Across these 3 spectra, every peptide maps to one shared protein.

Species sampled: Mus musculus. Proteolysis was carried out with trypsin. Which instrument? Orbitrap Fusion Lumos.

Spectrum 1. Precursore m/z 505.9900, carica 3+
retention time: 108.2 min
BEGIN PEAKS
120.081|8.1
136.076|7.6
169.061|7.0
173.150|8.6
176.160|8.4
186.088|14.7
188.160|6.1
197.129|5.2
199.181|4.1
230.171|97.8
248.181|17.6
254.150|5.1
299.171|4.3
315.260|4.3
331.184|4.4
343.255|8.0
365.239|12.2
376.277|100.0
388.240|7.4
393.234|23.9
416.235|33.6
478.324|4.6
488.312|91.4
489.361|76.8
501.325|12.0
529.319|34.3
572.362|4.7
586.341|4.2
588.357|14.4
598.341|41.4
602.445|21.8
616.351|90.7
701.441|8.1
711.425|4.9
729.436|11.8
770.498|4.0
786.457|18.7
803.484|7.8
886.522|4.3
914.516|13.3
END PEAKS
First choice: (tmt)-GELSIGQLLK(tmt) - 99%
Ions assigned:
376.277: y(1)
489.361: y(2)
602.445: y(3)
416.235: b(2)
529.319: b(3)
616.351: b(4)
729.436: b(5)
786.457: b(6)
914.516: b(7)
770.498: y(5)-NH3
598.341: b(4)-H2O
711.425: b(5)-H2O
388.240: a(2)
501.325: a(3)
588.357: a(4)
701.441: a(5)
886.522: a(7)
186.088: internal GQ
299.171: internal IGQ
230.171: whole tag

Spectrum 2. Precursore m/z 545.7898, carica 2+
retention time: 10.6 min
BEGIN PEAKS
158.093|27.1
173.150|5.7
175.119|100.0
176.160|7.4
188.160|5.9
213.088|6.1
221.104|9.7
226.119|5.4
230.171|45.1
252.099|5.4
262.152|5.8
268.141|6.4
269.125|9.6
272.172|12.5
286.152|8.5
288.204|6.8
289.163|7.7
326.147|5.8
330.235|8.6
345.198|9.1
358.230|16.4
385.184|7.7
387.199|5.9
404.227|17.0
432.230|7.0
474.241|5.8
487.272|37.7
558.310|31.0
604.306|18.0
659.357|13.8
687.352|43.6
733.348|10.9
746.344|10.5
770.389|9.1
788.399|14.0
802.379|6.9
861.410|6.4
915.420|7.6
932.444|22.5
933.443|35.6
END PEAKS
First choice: (tmt)-QEAETQR - 99%
Ions assigned:
175.119: y(1)
404.227: y(3)
604.306: y(5)
733.348: y(6)
358.230: b(1)
487.272: b(2)
558.310: b(3)
687.352: b(4)
788.399: b(5)
158.093: y(1)-NH3
286.152: y(2)-NH3
387.199: y(3)-NH3
770.389: b(5)-H2O
330.235: a(1)
659.357: a(4)
230.171: whole tag

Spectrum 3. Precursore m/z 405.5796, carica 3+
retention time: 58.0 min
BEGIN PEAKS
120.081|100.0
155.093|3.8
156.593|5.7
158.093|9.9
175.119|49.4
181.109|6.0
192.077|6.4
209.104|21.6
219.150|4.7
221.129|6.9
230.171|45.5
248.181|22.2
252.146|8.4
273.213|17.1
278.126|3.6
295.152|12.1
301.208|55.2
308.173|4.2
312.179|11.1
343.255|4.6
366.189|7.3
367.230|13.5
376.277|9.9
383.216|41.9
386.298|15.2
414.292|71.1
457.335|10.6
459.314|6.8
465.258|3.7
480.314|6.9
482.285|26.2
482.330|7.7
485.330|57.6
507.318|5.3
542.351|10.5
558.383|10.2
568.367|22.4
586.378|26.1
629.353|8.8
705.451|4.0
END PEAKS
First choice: (tmt)-ALATFVAHR - 99%
Ions assigned:
175.119: y(1)
312.179: y(2)
156.593: y(2)^2
383.216: y(3)
482.285: y(4)
629.353: y(5)
301.208: b(1)
414.292: b(2)
485.330: b(3)
586.378: b(4)
158.093: y(1)-NH3
295.152: y(2)-NH3
366.189: y(3)-NH3
465.258: y(4)-NH3
568.367: b(4)-H2O
273.213: a(1)
386.298: a(2)
457.335: a(3)
558.383: a(4)
181.109: internal AH-CO
209.104: internal AH
308.173: internal VAH
120.081: immonium F
230.171: whole tag

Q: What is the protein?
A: Acyl-coenzyme A thioesterase 11 (Acot11, Q8VHQ9).

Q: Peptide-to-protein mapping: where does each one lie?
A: GELSIGQLLK (64-73), ALATFVAHR (147-155), QEAETQR (308-314).

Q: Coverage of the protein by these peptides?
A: That is 26 of 594 residues, so 4%.